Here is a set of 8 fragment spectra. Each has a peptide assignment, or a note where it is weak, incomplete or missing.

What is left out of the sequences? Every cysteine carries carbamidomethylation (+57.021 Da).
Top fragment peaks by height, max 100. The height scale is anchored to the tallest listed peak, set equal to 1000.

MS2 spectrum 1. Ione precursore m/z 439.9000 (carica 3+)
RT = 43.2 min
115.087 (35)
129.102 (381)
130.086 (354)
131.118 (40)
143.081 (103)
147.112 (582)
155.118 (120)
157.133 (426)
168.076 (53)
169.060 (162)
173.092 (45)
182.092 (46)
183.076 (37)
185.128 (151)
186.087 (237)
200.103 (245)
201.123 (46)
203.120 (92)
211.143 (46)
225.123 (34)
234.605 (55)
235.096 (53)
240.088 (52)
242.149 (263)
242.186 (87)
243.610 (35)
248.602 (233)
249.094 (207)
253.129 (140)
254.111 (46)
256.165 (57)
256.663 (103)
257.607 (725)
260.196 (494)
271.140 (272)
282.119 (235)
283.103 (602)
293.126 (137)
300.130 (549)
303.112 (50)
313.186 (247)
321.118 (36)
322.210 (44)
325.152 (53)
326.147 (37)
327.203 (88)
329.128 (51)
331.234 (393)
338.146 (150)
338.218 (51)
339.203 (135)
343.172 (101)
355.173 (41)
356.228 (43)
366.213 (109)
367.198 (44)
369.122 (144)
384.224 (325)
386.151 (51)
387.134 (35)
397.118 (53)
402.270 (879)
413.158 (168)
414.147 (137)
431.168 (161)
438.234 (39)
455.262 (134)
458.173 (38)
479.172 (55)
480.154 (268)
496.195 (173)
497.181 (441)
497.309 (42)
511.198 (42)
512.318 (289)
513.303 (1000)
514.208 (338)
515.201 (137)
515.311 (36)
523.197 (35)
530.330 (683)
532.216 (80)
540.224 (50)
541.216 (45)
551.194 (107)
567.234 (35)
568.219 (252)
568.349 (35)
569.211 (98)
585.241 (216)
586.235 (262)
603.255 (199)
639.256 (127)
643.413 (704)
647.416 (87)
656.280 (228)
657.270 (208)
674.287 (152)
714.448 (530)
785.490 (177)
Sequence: QGNMTAALQAALK via the M+1 peak
Reliability: 90%
Other contenders: nothing close
Bonds covered: 11 of 12
Fragment annotation: 115.087 is int AA-CO | 129.102 is y_1-H2O | 130.086 is y_1-NH3 | 143.081 is int AA | 147.112 is y_1 | 157.133 is int AL-CO | 168.076 is b_2-H2O | 169.060 is b_2-NH3 | 173.092 is int TA | 185.128 is int AL | 186.087 is b_2 | 200.103 is int QA | 242.149 is int LQ | 242.186 is y_2-H2O | 256.165 is int AAL | 260.196 is y_2 | 271.140 is int QAA | 282.119 is b_3-H2O | 283.103 is b_3-NH3 | 300.130 is b_3 | 303.112 is int GNM | 313.186 is int ALQ | 322.210 is y_6 2+ | 331.234 is y_3 | 384.224 is int AALQ | 402.270 is y_4 | 413.158 is b_4-H2O | 414.147 is b_4-NH3 | 431.168 is b_4 | 513.303 is y_5-NH3 | 514.208 is b_5-H2O | 530.330 is y_5 | 532.216 is b_5 | 585.241 is b_6-H2O | 603.255 is b_6 | 643.413 is y_6 | 656.280 is b_7-H2O | 657.270 is b_7-NH3 | 674.287 is b_7 | 714.448 is y_7 | 785.490 is y_8

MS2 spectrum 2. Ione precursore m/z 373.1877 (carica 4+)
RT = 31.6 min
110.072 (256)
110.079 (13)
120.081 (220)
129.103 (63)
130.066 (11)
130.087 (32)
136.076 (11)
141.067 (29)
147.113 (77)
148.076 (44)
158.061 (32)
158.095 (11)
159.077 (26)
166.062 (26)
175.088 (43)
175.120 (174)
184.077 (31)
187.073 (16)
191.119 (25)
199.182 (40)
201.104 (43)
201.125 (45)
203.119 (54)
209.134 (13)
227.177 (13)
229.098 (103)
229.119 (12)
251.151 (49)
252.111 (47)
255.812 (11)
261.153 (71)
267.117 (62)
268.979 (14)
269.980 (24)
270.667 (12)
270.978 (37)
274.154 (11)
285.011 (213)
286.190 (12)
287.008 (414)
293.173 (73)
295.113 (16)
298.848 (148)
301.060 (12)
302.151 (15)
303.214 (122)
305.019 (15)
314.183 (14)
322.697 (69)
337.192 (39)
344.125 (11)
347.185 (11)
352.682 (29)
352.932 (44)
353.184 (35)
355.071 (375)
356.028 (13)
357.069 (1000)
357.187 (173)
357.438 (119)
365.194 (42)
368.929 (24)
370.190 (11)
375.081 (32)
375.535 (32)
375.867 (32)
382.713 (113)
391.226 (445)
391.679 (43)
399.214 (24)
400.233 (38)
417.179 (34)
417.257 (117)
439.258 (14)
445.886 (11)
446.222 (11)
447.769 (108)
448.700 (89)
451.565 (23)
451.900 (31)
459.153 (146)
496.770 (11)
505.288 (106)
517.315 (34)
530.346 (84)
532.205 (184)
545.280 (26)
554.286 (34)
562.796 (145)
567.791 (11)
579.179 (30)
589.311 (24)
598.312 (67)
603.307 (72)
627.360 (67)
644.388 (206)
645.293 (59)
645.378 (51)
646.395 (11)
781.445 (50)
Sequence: M(+15.99)FADDLHNLNKR
Reliability: 99%
Other contenders: nothing close
Bonds covered: 10 of 11
Fragment annotation: 110.072 is imm(H) | 120.081 is imm(F) | 158.095 is y_1-NH3 | 175.120 is y_1 | 209.134 is y_3 2+ | 261.153 is y_6 3+ | 267.117 is a_2 | 286.190 is y_2-NH3 | 295.113 is b_2 | 298.848 is y_7 3+ | 302.151 is b_3-CH4SO | 303.214 is y_2 | 314.183 is y_5-NH3 2+ | 322.697 is y_5 2+ | 337.192 is y_8 3+ | 357.187 is precursor-CH4SO 4+ | 357.438 is precursor-CH4SO 4+ isotope | 365.194 is int LHN | 368.929 is precursor-NH3 4+ | 375.535 is y_9 3+ | 375.867 is y_9 3+ isotope | 382.713 is y_6-NH3 2+ | 391.226 is y_6 2+ | 399.214 is y_10 3+ | 400.233 is y_3-NH3 | 417.179 is b_4-CH4SO | 417.257 is y_3 | 439.258 is y_7-NH3 2+ | 447.769 is y_7 2+ | 496.770 is y_8-NH3 2+ | 505.288 is y_8 2+ | 530.346 is y_4 | 532.205 is b_5-CH4SO | 554.286 is y_9-NH3 2+ | 562.796 is y_9 2+ | 589.311 is y_10-H2O 2+ | 598.312 is y_10 2+ | 627.360 is y_5-NH3 | 644.388 is y_5 | 645.293 is b_6-CH4SO | 781.445 is y_6

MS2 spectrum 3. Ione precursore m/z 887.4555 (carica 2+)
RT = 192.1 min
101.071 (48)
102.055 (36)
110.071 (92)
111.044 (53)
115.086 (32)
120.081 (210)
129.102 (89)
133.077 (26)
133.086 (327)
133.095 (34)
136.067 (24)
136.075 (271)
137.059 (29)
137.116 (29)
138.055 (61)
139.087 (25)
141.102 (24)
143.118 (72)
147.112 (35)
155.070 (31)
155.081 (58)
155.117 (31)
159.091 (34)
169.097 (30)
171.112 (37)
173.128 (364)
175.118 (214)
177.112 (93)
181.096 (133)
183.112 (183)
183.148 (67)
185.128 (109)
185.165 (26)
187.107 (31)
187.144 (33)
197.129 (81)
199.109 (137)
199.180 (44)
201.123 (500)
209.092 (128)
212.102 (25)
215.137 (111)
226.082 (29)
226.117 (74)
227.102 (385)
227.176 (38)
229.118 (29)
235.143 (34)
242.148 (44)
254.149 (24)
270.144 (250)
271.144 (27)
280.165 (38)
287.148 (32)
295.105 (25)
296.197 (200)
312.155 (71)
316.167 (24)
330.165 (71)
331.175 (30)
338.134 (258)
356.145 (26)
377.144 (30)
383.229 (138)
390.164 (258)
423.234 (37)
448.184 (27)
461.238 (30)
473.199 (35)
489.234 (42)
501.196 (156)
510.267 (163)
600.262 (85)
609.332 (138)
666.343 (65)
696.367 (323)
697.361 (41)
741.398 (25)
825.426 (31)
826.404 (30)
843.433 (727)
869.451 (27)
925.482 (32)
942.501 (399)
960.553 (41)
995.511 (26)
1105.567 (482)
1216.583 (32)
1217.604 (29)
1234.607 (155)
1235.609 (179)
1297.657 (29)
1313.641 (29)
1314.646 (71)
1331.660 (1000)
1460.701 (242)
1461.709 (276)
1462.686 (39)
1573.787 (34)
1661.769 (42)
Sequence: (+42.01)-ISSLPEYVFSVSTFR
Reliability: 40%
Other contenders: (+42.01)-ISLSPEYVFSVSTFR - 35%
Fragment annotation, taking the likeliest candidate: 102.055 is imm(E) | 120.081 is imm(F) | 136.075 is imm(Y) | 169.097 is int SV-H2O | 173.128 is int SL-CO | 175.118 is y_1 | 183.112 is int SL-H2O | 187.107 is int SV | 199.109 is int PE-CO | 201.123 is int SL | 209.092 is int PE-H2O | 215.137 is a_2 | 227.102 is int PE | 312.155 is b_3-H2O | 330.165 is b_3 | 390.164 is int PEY | 423.234 is y_3 | 489.234 is int PEYV | 510.267 is y_4 | 609.332 is y_5 | 696.367 is y_6 | 825.426 is y_7-H2O | 826.404 is y_7-NH3 | 843.433 is y_7 | 925.482 is y_8-NH3 | 942.501 is y_8 | 1105.567 is y_9 | 1234.607 is y_10 | 1235.609 is y_10 isotope | 1313.641 is y_11-H2O | 1331.660 is y_11

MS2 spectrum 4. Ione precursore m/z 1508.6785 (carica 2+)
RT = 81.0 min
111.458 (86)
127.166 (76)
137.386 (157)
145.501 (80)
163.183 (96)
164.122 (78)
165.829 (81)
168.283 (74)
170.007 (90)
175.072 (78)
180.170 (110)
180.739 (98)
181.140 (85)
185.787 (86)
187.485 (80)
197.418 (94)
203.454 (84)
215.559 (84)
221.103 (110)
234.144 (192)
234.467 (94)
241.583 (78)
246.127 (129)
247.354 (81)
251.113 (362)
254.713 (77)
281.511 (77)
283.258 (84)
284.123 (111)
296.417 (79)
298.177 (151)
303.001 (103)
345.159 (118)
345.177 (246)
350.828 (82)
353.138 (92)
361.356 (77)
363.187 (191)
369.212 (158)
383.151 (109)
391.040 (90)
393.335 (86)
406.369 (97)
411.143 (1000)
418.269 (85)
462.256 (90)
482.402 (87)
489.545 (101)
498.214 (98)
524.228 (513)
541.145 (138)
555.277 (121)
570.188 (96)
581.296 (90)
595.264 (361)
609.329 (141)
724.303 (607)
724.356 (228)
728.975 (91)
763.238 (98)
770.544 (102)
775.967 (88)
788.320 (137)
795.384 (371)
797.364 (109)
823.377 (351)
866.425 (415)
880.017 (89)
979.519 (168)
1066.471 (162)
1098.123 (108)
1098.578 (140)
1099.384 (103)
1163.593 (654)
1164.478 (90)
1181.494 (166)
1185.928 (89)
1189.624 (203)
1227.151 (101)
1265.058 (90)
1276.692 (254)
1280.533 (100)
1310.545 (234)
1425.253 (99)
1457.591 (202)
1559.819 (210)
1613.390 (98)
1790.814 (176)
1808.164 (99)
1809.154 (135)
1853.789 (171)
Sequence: (+42.01)-SHCIAEVENDEMPADLPSLAADFVESK
Reliability: 90%
Other contenders: nothing close
Bonds covered: 11 of 26
Fragment annotation: 234.144 is y_2 | 298.177 is int LPS | 345.159 is int CIA | 345.177 is y_3-H2O | 363.187 is y_3 | 369.212 is int PSLA | 462.256 is y_4 | 555.277 is int PSLAAD | 581.296 is int PADLPS | 609.329 is y_5 | 724.356 is y_6 | 795.384 is y_7 | 866.425 is y_8 | 979.519 is y_9 | 1163.593 is y_11 | 1276.692 is y_12 | 1457.591 is b_12 | 1559.819 is y_15 | 1853.789 is b_16

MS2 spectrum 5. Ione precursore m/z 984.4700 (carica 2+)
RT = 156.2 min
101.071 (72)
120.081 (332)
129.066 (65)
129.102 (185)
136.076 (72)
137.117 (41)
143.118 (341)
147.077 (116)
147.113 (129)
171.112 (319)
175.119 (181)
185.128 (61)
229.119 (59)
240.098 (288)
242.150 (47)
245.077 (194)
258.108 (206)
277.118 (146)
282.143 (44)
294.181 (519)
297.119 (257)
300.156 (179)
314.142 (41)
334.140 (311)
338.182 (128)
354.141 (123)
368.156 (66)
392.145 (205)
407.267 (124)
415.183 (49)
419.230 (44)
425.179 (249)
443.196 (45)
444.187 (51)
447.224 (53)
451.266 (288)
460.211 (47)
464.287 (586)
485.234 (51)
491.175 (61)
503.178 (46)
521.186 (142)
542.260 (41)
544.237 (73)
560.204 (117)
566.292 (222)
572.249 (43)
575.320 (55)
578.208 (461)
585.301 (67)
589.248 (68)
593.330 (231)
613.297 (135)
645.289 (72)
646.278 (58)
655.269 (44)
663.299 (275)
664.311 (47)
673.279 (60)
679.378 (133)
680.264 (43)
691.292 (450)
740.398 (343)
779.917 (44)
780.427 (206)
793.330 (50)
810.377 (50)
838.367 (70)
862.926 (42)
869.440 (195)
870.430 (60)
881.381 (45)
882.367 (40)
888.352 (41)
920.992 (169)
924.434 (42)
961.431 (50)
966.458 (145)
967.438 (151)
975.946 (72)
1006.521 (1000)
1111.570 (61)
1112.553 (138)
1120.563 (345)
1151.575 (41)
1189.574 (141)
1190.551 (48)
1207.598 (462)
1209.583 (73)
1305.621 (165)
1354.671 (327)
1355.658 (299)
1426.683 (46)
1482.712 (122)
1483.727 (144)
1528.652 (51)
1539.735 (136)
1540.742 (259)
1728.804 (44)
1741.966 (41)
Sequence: AVEQGGAFSNPETLDLYR via the M+1 peak
Reliability: 90%
Other contenders: nothing close
Bonds covered: 15 of 17
Fragment annotation: 101.071 is imm(Q) | 120.081 is imm(F) | 136.076 is imm(Y) | 143.118 is a_2 | 171.112 is b_2 | 175.119 is y_1 | 282.143 is b_3-H2O | 300.156 is b_3 | 338.182 is y_2 | 451.266 is y_3 | 485.234 is b_5 | 542.260 is b_6 | 566.292 is y_4 | 585.301 is a_7 | 613.297 is b_7 | 679.378 is y_5 | 780.427 is y_6 | 961.431 is b_10 | 1006.521 is y_8 | 1120.563 is y_9 | 1189.574 is y_10-H2O | 1207.598 is y_10 | 1354.671 is y_11 | 1482.712 is y_13 | 1483.727 is y_13 isotope | 1539.735 is y_14 | 1540.742 is y_14 isotope

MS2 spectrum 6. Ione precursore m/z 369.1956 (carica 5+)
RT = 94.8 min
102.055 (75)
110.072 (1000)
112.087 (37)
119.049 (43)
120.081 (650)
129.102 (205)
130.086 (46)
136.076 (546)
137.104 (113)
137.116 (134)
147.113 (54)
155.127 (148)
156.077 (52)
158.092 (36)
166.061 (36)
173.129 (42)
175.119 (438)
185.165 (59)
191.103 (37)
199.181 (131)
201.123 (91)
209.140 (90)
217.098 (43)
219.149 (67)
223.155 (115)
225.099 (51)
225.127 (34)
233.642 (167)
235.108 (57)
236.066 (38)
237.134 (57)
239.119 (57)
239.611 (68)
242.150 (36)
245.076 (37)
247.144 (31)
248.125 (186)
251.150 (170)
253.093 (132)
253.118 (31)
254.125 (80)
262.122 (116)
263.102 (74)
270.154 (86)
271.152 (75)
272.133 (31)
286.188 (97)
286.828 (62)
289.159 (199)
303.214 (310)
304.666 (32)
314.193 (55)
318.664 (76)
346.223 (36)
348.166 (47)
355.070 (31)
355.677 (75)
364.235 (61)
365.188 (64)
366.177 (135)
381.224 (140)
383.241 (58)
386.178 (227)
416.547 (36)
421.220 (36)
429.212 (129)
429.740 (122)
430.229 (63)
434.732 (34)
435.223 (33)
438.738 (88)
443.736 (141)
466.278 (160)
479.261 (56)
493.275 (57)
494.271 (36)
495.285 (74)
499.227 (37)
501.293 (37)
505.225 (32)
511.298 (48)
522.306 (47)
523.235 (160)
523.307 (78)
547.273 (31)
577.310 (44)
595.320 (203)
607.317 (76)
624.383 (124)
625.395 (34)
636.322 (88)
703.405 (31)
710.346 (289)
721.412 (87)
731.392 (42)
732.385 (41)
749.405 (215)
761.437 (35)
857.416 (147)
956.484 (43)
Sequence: NRN(+0.98)HLLHVFDEYKR
Reliability: 90%
Other contenders: N(+0.98)RNHLLHVFDEYKR - 10%
Bonds covered: 12 of 13
Fragment annotation, taking the likeliest candidate: 102.055 is imm(E) | 110.072 is imm(H) | 112.087 is imm(R-NH3) | 120.081 is imm(F) | 136.076 is imm(Y) | 158.092 is y_1-NH3 | 175.119 is y_1 | 209.140 is int HV-CO | 219.149 is int VF-CO | 223.155 is int HL-CO | 225.099 is int N(+0.98)H-CO | 225.127 is y_3-NH3 2+ | 233.642 is y_3 2+ | 235.108 is int FD-CO | 237.134 is int HV | 245.076 is int DE | 247.144 is int VF | 251.150 is int HL | 253.093 is int N(+0.98)H | 253.118 is b_4-H2O 2+ | 254.125 is b_2-NH3 | 262.122 is b_4 2+ | 263.102 is int FD | 271.152 is b_2 | 272.133 is int RN(+0.98) | 286.188 is y_2-NH3 | 289.159 is y_4-H2O 2+ | 303.214 is y_2 | 318.664 is b_5 2+ | 355.677 is y_5 2+ | 364.235 is int HLL | 365.188 is y_8 3+ | 366.177 is int N(+0.98)HL | 386.178 is b_3 | 416.547 is b_10 3+ | 429.212 is y_6 2+ | 434.732 is b_7-H2O 2+ | 435.223 is b_7-NH3 2+ | 443.736 is b_7 2+ | 466.278 is y_3 | 479.261 is int N(+0.98)HLL | 493.275 is b_8 2+ | 499.227 is int HVFD | 501.293 is int HLLH | 505.225 is b_4-H2O | 523.235 is b_4 | 547.273 is y_8 2+ | 577.310 is y_4-H2O | 595.320 is y_4 | 636.322 is b_5 | 710.346 is y_5 | 721.412 is a_6 | 731.392 is b_6-H2O | 732.385 is b_6-NH3 | 749.405 is b_6 | 857.416 is y_6 | 956.484 is y_7

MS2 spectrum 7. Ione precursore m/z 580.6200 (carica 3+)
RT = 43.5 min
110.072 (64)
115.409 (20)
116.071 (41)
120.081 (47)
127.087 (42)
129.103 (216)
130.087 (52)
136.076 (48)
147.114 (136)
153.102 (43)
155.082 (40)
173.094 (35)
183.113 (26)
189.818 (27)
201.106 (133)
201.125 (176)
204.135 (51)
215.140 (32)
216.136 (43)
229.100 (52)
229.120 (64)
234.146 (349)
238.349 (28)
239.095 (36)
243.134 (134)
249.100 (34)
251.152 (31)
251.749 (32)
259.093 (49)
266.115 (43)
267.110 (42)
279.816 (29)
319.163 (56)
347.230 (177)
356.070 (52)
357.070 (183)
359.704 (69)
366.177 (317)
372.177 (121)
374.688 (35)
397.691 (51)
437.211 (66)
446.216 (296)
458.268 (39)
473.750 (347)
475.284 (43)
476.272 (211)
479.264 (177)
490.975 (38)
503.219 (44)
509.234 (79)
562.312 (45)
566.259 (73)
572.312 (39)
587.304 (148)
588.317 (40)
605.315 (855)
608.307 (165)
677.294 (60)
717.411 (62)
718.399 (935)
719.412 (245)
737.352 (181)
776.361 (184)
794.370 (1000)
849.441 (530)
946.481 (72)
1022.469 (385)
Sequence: VEHLEEGPMIEQ(+0.98)LSK
Reliability: 90%
Other contenders: nothing close
Bonds covered: 13 of 14
Fragment annotation: 110.072 is imm(H) | 127.087 is int GP-CO | 129.103 is y_1-H2O | 130.087 is y_1-NH3 | 147.114 is y_1 | 155.082 is int GP | 201.106 is int PM-CO | 201.125 is a_2 | 215.140 is int LE-CO | 216.136 is y_2-H2O | 229.100 is int PM | 229.120 is b_2 | 234.146 is y_2 | 243.134 is int LE | 249.100 is int EH-H2O | 251.152 is int HL | 259.093 is int EE | 267.110 is int EH | 347.230 is y_3 | 359.704 is y_6 2+ | 366.177 is b_3 | 372.177 is int LEE | 397.691 is b_7 2+ | 437.211 is b_8-H2O 2+ | 446.216 is b_8 2+ | 458.268 is y_4-H2O | 473.750 is y_8 2+ | 476.272 is y_4 | 479.264 is b_4 | 503.219 is int MIEQ(+0.98) | 509.234 is int EHLE | 587.304 is y_5-H2O | 605.315 is y_5 | 608.307 is b_5 | 718.399 is y_6 | 737.352 is b_6 | 776.361 is b_7-H2O | 794.370 is b_7 | 849.441 is y_7 | 946.481 is y_8 | 1022.469 is b_9

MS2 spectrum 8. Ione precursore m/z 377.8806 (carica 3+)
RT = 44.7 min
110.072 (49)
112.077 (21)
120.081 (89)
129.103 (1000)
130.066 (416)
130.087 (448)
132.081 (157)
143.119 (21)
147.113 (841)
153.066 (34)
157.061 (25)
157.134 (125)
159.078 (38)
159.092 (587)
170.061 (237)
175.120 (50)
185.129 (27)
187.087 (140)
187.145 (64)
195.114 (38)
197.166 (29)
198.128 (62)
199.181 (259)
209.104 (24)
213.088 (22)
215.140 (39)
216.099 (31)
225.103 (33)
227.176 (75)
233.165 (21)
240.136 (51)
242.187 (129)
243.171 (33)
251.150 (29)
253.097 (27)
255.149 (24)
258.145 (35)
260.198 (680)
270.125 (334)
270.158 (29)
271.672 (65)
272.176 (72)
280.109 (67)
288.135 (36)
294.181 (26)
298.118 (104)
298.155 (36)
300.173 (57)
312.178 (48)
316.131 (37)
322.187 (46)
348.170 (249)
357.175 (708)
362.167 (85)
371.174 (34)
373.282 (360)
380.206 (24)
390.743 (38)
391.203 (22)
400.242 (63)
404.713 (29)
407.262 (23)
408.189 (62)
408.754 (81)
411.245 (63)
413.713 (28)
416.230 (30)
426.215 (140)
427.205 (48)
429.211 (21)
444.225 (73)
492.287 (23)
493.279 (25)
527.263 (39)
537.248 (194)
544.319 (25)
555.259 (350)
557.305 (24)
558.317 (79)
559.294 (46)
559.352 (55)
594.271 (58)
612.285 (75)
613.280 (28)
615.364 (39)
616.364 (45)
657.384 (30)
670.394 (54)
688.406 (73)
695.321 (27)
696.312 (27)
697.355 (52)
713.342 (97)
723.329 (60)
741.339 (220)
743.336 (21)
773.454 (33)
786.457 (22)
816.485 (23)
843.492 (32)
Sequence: EWKEWIIK
Reliability: 99%
Other contenders: nothing close
Bonds covered: 5 of 7
Fragment annotation: 129.103 is y_1-H2O | 130.087 is y_1-NH3 | 147.113 is y_1 | 159.092 is imm(W) | 187.145 is y_3 2+ | 199.181 is int II-CO | 227.176 is int II | 240.136 is int KE-H2O | 242.187 is y_2-H2O | 243.171 is y_2-NH3 | 258.145 is int KE | 260.198 is y_2 | 271.672 is y_4-NH3 2+ | 272.176 is int WI-CO | 288.135 is a_2 | 298.118 is b_2-H2O | 300.173 is int WI | 316.131 is b_2 | 371.174 is b_5-H2O 2+ | 373.282 is y_3 | 400.242 is y_6-NH3 2+ | 408.754 is y_6 2+ | 416.230 is a_3 | 426.215 is b_3-H2O | 444.225 is b_3 | 493.279 is y_7-NH3 2+ | 555.259 is b_4-H2O | 670.394 is y_5-H2O | 688.406 is y_5 | 741.339 is b_5-H2O

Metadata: Sample species: Homo sapiens. Protease: trypsin. The data were collected using HCD fragmentation.